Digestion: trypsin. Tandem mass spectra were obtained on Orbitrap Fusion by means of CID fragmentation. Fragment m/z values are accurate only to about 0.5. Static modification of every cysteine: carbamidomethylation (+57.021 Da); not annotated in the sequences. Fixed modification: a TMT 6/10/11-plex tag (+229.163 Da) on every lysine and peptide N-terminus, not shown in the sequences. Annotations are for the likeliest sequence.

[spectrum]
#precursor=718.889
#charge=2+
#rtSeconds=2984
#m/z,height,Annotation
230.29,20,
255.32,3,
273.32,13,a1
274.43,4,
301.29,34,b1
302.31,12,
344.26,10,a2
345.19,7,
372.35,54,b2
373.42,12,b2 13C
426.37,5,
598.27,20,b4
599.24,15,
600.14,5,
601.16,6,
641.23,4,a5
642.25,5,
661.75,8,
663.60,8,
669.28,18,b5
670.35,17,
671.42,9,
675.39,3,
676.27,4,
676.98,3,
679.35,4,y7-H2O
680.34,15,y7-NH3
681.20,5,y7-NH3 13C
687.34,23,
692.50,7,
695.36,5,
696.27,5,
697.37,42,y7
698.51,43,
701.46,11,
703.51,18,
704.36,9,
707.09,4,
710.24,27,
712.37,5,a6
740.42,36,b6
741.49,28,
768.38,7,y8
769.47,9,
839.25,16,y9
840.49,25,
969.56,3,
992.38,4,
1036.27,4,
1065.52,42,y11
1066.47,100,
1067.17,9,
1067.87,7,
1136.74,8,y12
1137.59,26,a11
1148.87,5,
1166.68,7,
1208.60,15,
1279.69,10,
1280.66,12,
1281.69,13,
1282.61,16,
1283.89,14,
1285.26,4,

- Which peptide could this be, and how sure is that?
  AAPEAAPPGSSPR
ID confidence: 99%

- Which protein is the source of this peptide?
  Kinesin motor domain-containing protein (PAPYR_12844, A0ABQ8U5L3), residues 118 to 130.

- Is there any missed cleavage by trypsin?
  It has none.

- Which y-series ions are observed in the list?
  y7, y8, y9, y11 and y12.